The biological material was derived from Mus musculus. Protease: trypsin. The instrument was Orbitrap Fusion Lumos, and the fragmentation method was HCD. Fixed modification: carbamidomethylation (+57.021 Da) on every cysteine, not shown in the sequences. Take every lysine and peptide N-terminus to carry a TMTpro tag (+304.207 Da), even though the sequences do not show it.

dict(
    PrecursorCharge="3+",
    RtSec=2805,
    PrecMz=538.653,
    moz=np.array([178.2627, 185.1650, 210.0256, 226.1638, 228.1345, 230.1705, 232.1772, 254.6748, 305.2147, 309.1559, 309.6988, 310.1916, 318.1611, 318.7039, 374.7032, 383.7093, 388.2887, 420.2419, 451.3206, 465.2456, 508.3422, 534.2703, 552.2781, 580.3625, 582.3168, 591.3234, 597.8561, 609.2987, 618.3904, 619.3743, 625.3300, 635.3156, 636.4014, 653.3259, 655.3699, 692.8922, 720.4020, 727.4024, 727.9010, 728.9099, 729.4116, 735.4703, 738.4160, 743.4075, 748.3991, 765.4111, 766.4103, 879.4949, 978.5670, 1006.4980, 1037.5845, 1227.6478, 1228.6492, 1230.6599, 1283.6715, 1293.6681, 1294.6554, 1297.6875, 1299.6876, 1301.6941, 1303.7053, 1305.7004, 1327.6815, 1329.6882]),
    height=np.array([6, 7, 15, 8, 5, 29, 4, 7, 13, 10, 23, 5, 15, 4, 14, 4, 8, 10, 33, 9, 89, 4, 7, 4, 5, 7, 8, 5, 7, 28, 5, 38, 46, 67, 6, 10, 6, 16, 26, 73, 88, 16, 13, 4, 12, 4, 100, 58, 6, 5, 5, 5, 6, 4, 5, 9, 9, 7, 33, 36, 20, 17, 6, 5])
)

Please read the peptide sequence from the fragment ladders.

Charge 3+ and m/z 538.653 put the neutral mass of the precursor at 1612.937 Da.

y fragments, read from the C-terminus, starting with one water and one proton (19.018):
y1 451.3206: +432.3028 = K(+304.21)
y2 508.3422: +57.0216 = G
y3 636.4014: +128.0592 = Q
y4 735.4703: +99.0689 = V
Difference between MH+ and the last y ion: 878.47 = a stretch that the mass alone does not identify

b series (read from the N-terminus; start 1.007, a proton):
b1 465.2456: +464.2383 = C(+57.02) with the terminal +304.21
b2 552.2781: +87.0325 = S
b3 653.3259: +101.0478 = T
b4 766.4103: +113.0844 = L/I
b5 879.4949: +113.0846 = L/I
b6 978.5670: +99.0721 = V
Gap between the last b ion and the whole peptide (MH+, less water): 617.37 = a stretch that the mass alone does not identify

So the match is CSTILVQGK, and its mass works out to 1612.947 Da. The masses do not tell L from I, so that choice is not read from the ladders.

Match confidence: 0.90
Fragment matches: 451.3206 [y1 +K], 226.1638 [y1²⁺], 508.3422 [y2 +G], 254.6748 [y2²⁺], 636.4014 [y3 +Q], 318.7039 [y3²⁺], 735.4703 [y4 +V], 465.2456 [b1 +C], 552.2781 [b2 +S], 653.3259 [b3 +T], 766.4103 [b4 +I], 879.4949 [b5 +L], 978.5670 [b6 +V], 618.3904 [y3-H2O], 619.3743 [y3-NH3], 310.1916 [y3-NH3²⁺], 534.2703 [b2-H2O], 635.3156 [b3-H2O], 748.3991 [b4-H2O], 625.3300 [a3], 738.4160 [a4], 228.1345 [VQ internal], 305.2147 [tag ion]